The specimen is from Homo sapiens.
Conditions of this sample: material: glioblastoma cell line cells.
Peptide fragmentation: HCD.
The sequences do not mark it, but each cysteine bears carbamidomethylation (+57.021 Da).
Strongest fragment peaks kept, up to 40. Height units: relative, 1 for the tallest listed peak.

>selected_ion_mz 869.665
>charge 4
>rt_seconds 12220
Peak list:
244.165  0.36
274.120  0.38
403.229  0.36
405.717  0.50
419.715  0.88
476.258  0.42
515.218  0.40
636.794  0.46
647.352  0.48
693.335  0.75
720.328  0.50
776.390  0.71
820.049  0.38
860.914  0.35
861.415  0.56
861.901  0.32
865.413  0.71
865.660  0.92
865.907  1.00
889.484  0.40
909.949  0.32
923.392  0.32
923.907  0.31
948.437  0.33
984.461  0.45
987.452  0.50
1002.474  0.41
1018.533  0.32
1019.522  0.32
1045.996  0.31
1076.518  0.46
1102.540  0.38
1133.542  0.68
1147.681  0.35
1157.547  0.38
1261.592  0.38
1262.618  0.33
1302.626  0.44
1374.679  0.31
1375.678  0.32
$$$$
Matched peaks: 403.229 y3; 515.218 b5; 636.794 b11²⁺; 647.352 y5; 693.335 b12²⁺; 776.390 y6; 820.049 b21³⁺; 865.413 precursor-NH3⁴⁺; 865.660 precursor-NH3⁴⁺ M+1; 865.907 b15²⁺; 889.484 y7; 923.392 b16²⁺; 987.452 b17²⁺; 1002.474 y16²⁺; 1018.533 y8; 1045.996 y17²⁺; 1102.540 y18²⁺; 1133.542 y9; 1261.592 y10; 1374.679 y11; 1375.678 y11 M+1
Top hit: RDAGDKDKEQELSEEDKQLQDELEMLVER
ID confidence: 99%
Lower-ranked matches: none
Elemental formula: C142H235N41O58S | Calculated mass: 3474.6420 Da | Share of listed intensity explained: 57% | Bond coverage: 15 of 28 | Source protein: 26S proteasome non-ATPase regulatory subunit 2 (PSMD2, Q13200) | Measured neutral mass: 3474.631 Da | Order taken from the database: R1-D5, K6-E11, M25-L26, V27-R29